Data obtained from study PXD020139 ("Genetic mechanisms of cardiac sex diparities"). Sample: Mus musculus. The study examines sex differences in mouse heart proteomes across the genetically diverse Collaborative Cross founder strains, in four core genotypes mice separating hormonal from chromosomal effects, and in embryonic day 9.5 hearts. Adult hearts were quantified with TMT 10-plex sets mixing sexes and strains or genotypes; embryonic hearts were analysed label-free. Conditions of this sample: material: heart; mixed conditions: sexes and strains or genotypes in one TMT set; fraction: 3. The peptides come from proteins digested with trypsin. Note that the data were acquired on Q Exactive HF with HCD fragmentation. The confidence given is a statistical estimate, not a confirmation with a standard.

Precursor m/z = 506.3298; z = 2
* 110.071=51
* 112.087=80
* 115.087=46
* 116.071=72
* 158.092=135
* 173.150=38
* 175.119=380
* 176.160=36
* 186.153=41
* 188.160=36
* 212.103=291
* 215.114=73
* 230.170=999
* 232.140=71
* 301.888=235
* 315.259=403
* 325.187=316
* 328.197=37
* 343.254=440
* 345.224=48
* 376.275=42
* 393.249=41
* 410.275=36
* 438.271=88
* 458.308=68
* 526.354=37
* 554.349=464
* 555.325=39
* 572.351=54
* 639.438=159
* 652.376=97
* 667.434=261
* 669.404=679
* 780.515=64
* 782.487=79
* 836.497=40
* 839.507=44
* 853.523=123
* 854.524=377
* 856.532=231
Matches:
1. (tmt)-LPNLLGR (near certain, 99%)
Elemental formula: C43[13C]4H83N12[15N]O11
Calculated monoisotopic mass: 1010.6440 Da
Precursor mass error: +1.1 ppm
Share of listed intensity explained: 77%
Bond coverage: 6 of 6
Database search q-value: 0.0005
Protein match: Sorting and assembly machinery component 50 homolog (Samm50, Q8BGH2)
Position in protein: 149-155
Organism: Mus musculus
Stretches of unproven order: none
Ions assigned: imm R-NH3 112.087, y1-NH3 158.092, y1 175.119, internal PN 212.103, y2-NH3 215.114, whole tag 230.170, y2 232.140, a1 315.259, internal PNL 325.187, y3-NH3 328.197, b1 343.254, y3 345.224, internal PNLL 438.271, y4 458.308, a3 526.354, b3 554.349, y5-NH3 555.325, y5 572.351, a4 639.438, y6-NH3 652.376, b4 667.434, y6 669.404, b5 780.515